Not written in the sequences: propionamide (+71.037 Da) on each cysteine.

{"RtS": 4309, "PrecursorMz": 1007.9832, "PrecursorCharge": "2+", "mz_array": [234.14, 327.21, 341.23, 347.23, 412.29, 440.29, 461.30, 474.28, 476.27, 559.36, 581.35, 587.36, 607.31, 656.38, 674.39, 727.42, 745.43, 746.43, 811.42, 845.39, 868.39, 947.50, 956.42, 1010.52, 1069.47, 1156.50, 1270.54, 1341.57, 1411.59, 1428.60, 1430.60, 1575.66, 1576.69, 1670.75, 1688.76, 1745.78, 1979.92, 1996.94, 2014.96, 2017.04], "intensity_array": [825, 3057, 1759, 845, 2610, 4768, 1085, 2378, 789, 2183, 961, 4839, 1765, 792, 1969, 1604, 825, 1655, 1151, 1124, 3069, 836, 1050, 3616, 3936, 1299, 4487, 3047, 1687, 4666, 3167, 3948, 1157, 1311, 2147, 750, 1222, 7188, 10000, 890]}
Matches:
* GGLVLFSANSNSSCMELSK (prob. 99%)
Chemical formula: C84H139N23O30S2 | Mass error: +0.9 ppm | Cleavages seen: 12 of 18 | Protein's organism: Homo sapiens | Measured neutral mass: 2013.952 Da | Order not fixed by the main ion series: G1-V4, N11-S12, S13-C14, S18-K19
Annotated peaks: 234.14 is y2, 327.21 is b4, 347.23 is y3, 412.29 is a5, 440.29 is b5, 476.27 is y4, 559.36 is a6, 587.36 is b6, 607.31 is y5, 656.38 is b7-H2O, 674.39 is b7, 727.42 is b8-H2O, 745.43 is b8, 868.39 is y7, 1069.47 is y9, 1156.50 is y10, 1270.54 is y11, 1341.57 is y12, 1411.59 is y13-NH3, 1428.60 is y13, 1575.66 is y14, 1670.75 is y15-H2O, 1688.76 is y15, 2014.96 is precursor

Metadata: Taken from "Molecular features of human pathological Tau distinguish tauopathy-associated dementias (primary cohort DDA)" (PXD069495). Taxon: Homo sapiens. The protease here was trypsin. Run on timsTOF Pro.